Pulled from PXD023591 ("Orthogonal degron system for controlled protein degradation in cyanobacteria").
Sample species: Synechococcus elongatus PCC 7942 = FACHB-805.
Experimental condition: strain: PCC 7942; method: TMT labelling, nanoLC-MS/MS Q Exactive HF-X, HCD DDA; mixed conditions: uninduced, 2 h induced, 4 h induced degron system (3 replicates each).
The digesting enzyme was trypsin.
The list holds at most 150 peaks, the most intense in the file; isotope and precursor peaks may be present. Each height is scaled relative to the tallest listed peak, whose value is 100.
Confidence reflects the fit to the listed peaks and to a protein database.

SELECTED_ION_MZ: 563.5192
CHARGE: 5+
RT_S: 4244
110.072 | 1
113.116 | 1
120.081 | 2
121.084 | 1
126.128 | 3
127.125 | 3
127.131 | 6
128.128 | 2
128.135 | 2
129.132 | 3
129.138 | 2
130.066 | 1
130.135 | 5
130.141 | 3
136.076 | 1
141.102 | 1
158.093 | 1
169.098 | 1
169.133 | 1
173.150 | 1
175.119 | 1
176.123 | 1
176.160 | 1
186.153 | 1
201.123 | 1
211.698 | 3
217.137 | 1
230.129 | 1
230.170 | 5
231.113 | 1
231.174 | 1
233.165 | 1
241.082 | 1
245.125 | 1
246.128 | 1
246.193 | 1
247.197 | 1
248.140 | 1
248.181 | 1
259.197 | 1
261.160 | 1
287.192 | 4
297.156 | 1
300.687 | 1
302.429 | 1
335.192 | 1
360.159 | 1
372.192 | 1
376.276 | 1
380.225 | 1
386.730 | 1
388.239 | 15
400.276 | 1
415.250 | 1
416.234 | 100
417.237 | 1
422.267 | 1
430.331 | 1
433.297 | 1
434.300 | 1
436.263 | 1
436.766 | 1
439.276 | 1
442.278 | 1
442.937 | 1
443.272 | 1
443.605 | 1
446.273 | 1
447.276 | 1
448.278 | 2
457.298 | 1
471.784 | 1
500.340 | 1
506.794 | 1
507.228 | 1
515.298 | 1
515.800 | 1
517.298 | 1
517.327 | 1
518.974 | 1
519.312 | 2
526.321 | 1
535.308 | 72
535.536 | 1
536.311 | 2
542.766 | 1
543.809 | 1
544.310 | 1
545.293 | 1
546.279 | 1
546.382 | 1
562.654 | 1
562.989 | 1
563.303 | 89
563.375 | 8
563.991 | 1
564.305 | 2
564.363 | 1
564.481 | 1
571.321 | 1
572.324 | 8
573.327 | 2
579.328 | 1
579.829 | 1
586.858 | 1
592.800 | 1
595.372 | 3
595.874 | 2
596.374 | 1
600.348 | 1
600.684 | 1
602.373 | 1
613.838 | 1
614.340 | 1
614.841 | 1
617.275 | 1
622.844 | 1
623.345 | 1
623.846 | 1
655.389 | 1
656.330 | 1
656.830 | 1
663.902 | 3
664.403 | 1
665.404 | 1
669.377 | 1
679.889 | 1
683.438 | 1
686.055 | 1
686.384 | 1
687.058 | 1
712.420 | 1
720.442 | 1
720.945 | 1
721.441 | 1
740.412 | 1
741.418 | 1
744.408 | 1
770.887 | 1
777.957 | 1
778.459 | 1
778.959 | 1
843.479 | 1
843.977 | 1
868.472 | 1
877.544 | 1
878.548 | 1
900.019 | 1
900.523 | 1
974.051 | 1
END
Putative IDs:
1. (+229.16)-GLGDPAQFLMDIHGVRPPHLGK(+229.16)	60%
Annotation:
ion	m/z
imm H	110.072
imm F	120.081
imm F isotope	121.084
reporter	126.128
reporter	127.125
reporter	127.131
reporter	128.128
reporter	128.135
reporter	129.132
reporter	129.138
reporter	130.135
reporter	130.141
tag ion	230.170
tag ion isotope	231.174
a1	259.197
b1	287.192
y1	376.276
b2	400.276
y2	433.297
y2 isotope	434.300
y6++	439.276
y10+++	442.937
y10+++ isotope	443.272
y10+++ 2nd isotope	443.605
b3	457.298
y7++	517.327
y12+++	518.974
y3	546.382
b4	572.324
b4 isotope	573.327
y9-NH3++	586.858
y9++	595.372
y9++ isotope	595.874
y9++ 2nd isotope	596.374
y14+++	600.348
y14+++ isotope	600.684
y10-NH3++	655.389
y10++	663.902
y10++ isotope	664.403
b5	669.377
y4	683.438
a6	712.420
y11++	720.442
y11++ isotope	720.945
y11++ 2nd isotope	721.441
b6	740.412
b6 isotope	741.418
y12++	777.957
y12++ isotope	778.459
y12++ 2nd isotope	778.959
y13++	843.479
y13++ isotope	843.977
b7	868.472
y6	877.544
y6 isotope	878.548
y14++	900.019
y14++ isotope	900.523